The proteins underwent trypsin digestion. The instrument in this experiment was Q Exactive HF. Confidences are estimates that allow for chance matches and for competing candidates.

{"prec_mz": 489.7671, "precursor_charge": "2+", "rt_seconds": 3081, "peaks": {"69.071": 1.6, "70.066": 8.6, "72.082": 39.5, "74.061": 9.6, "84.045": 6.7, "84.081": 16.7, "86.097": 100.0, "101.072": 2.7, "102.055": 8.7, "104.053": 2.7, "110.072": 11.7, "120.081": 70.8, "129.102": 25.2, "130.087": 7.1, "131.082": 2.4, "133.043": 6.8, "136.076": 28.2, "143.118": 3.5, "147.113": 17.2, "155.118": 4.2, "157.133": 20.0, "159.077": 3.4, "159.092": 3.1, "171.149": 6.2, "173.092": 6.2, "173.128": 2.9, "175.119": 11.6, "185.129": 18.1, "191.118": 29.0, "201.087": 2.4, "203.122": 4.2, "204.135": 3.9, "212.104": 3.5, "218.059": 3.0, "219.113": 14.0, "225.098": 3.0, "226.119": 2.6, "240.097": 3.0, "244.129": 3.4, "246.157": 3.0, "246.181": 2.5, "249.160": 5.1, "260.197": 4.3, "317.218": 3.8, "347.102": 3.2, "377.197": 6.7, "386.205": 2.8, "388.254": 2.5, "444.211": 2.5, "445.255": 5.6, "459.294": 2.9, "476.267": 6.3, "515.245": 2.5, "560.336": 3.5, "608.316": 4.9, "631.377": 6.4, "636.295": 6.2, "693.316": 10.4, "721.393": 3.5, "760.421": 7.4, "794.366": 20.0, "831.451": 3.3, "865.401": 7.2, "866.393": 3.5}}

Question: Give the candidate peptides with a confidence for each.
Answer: FAEATAAAVK (confidence 0.99)

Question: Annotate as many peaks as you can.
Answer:
120.081: immonium F
72.082: immonium V
191.118: a2
129.102: y1-H2O
147.113: y1
84.081: immonium K-NH3
219.113: b2
74.061: immonium T
102.055: immonium E
760.421: y8
130.087: y1-NH3
84.045: immonium E-H2O
631.377: y7
317.218: y3
560.336: y6
244.129: internal ATA
831.451: y9
459.294: y5
226.119: internal ATA-H2O
246.181: y2
388.254: y4

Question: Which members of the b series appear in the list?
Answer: b2.

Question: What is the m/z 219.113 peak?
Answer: The ion at m/z 219.113 is b2, corresponding to the first 2 residues (FA), charge 1+.

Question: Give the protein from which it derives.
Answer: Uncharacterized protein (LOC100817294, I1LEI1), residues 138 to 147.